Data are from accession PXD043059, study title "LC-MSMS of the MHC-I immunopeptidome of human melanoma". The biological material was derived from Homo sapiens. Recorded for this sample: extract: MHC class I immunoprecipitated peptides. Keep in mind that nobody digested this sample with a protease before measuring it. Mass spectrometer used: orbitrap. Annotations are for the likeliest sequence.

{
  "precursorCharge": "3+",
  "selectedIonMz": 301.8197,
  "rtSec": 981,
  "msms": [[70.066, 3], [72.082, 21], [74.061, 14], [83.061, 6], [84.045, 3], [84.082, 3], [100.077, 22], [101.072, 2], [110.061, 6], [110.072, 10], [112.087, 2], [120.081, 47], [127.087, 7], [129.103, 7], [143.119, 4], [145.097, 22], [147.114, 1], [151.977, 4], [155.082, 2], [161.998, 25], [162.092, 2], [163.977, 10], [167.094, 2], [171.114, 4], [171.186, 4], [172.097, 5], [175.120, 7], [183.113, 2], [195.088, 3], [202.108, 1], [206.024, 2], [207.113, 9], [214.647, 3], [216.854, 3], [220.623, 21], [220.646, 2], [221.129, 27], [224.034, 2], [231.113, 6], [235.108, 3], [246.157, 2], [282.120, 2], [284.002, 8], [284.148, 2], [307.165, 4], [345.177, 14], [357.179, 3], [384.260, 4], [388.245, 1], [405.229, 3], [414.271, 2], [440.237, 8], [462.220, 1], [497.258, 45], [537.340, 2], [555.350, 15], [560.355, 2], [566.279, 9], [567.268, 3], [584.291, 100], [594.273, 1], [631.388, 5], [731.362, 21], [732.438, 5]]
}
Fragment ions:
immonium T 74.061
immonium H 110.072
immonium R-NH3 112.087
immonium F 120.081
a2 145.097
b2-H2O 155.082
int GH-CO 167.094
y1 175.120
int GH 195.088
int FS-CO 207.113
y4++ 220.623
int FS 235.108
y2 246.157
int SGH 282.120
y7-H2O++ 357.179
y4 440.237
y5 497.258
y6-H2O 566.279
y6-NH3 567.268
y6 584.291
y7 731.362
Best match: ATFSGHGAR
Estimated confidence: very strong
Mods: none; Formula: C38H58N14O12; Precursor error: +1.6 ppm; Share of listed intensity explained: 57%; Backbone bonds with an ion: 6 of 8; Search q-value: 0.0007; Order taken from the database: A1-T2, H6-G7